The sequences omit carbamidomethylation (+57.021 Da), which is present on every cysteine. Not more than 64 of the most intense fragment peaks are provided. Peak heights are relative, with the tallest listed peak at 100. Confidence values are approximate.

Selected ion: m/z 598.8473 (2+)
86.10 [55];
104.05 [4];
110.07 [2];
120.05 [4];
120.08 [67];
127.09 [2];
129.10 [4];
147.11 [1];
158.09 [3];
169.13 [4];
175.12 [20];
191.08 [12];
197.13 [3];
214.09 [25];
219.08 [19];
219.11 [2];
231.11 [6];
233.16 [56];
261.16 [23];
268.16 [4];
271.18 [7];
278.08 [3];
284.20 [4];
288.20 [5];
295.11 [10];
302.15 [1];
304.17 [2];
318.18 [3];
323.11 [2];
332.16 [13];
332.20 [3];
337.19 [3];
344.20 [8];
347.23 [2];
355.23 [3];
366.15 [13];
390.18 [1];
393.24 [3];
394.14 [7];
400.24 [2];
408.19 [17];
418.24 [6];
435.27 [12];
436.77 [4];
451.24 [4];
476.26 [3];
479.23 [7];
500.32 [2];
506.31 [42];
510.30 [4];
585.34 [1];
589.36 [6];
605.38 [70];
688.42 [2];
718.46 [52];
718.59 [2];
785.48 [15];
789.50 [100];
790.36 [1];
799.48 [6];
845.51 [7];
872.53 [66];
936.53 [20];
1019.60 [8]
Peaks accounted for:
175.12 → y1
288.20 → y2
435.27 → y3
506.31 → y4
605.38 → y5
718.46 → y6
789.50 → y7
936.53 → y8
261.16 → b2
408.19 → b3
479.23 → b4
158.09 → y1-NH3
271.18 → y2-NH3
418.24 → y3-NH3
872.53 → y8-CH4SO
1019.60 → y9-CH4SO
344.20 → b3-CH4SO
390.18 → b3-H2O
233.16 → a2
451.24 → a4
191.08 → internal M[+15.9949]A-CO
219.08 → internal M[+15.9949]A
219.11 → internal AF
284.20 → internal ALV
295.11 → internal FM[+15.9949]
318.18 → internal VAF
332.16 → internal M[+15.9949]AL
332.20 → internal AFL
355.23 → internal ALVA
366.15 → internal FM[+15.9949]A
86.10 → imm(L/I)
104.05 → imm(M)
120.08 → imm(F)
Suggested sequence: LFM[+15.9949]ALVAFLR, 0.99
Monoisotopic mass: 1195.6787 Da | Precursor error: +1.1 ppm | Explained intensity: 84% | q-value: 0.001 | Observed mass: 1195.680 Da | Order not shown by the fragments: L1-F2

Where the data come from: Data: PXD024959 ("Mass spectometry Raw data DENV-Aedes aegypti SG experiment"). Species in the dataset: Aedes aegypti and Dengue virus. The protease used was trypsin.